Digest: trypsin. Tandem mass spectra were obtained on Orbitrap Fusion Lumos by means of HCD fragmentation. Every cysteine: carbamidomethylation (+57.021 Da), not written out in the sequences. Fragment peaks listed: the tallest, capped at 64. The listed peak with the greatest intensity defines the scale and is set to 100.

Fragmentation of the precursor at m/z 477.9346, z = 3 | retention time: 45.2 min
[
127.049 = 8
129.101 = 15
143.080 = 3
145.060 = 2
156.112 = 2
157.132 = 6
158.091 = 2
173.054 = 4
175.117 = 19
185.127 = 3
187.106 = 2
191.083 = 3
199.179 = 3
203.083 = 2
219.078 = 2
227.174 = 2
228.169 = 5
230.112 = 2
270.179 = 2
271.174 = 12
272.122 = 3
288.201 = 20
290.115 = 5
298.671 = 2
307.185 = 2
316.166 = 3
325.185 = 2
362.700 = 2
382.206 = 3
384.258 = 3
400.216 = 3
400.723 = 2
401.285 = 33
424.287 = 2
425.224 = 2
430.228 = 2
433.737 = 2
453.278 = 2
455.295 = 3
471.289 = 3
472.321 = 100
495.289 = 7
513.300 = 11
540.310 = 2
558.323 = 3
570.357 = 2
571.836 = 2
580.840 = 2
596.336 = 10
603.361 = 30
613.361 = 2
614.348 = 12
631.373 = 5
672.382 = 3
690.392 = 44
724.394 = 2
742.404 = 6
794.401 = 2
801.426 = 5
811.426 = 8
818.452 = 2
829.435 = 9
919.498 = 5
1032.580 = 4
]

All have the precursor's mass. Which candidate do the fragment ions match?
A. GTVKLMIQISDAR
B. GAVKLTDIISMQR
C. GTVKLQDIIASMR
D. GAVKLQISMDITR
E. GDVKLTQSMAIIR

Which one? E, GDVKLTQSMAIIR.

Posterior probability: 0.99
Peak identities: y4 at 472.321; y6 at 690.392; y3 at 401.285; y5 at 603.361; y2 at 288.201; y1 at 175.117; y2-17 at 271.174; b6 at 614.348; b5 at 513.300; b6-18 at 596.336; b8 at 829.435; b8-18 at 811.426; b5-18 at 495.289; b7 at 742.404; internal-AI-28 at 157.132; internal-VK at 228.169; internal-SMA at 290.115; y8 at 919.498; y7-17 at 801.426; y9 at 1032.580; b2 at 173.054; b3 at 272.122; internal-KLTQ at 471.289; b4 at 400.216; y6-18 at 672.382; internal-II-28 at 199.179; y3-17 at 384.258; internal-SM-28 at 191.083; y4-17 at 455.295; internal-MAI at 316.166; b4-18 at 382.206; internal-AI at 185.127; a2 at 145.060; internal-TQ at 230.112; internal-SM at 219.078; b7-18 at 724.394; y7 at 818.452; b6-18(2+) at 298.671; y1-17 at 158.091; internal-MA at 203.083; b7-18(2+) at 362.700; y10-18(2+) at 571.836; internal-II at 227.174; y7-18(2+) at 400.723; y10(2+) at 580.840; internal-LTQS at 430.228